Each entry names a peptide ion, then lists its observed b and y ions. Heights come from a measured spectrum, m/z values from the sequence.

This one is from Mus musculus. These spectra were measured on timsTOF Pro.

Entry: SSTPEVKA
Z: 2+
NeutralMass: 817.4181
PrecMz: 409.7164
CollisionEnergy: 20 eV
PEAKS
peak 317.2183 / 118 [y3], peak 446.2609 / 145 [y4], peak 502.2144 / 58 [b5], peak 543.3137 / 999 [y5], peak 601.2828 / 95 [b6], peak 644.3614 / 291 [y6], peak 729.3777 / 70 [b7], peak 731.3934 / 21 [y7]
//

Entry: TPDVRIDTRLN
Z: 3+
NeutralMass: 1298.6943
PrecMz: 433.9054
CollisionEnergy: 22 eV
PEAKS
peak 402.2459 / 675 [y3], peak 493.7907 / 432 [y8^2], peak 503.2936 / 277 [y4], peak 551.3042 / 587 [y9^2], peak 599.8306 / 999 [y10^2], peak 731.4046 / 257 [y6]
//

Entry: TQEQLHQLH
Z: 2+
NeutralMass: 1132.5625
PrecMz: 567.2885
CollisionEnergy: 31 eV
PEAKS
peak 359.1561 / 965 [b3], peak 397.2194 / 707 [y3], peak 487.2147 / 314 [b4], peak 534.2783 / 988 [y4], peak 600.2988 / 662 [b5], peak 647.3624 / 629 [y5], peak 737.3577 / 561 [b6], peak 775.4210 / 999 [y6],
peak 865.4163 / 370 [b7], peak 904.4636 / 876 [y7], peak 978.5003 / 797 [b8]
//

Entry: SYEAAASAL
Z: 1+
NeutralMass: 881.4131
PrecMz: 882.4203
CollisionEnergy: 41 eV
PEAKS
peak 361.2082 / 527 [y4], peak 380.1452 / 329 [b3], peak 432.2453 / 999 [y5], peak 451.1823 / 758 [b4], peak 503.2824 / 933 [y6], peak 522.2195 / 714 [b5], peak 593.2566 / 801 [b6], peak 632.3250 / 659 [y7],
peak 680.2886 / 867 [b7], peak 751.3257 / 878 [b8]
//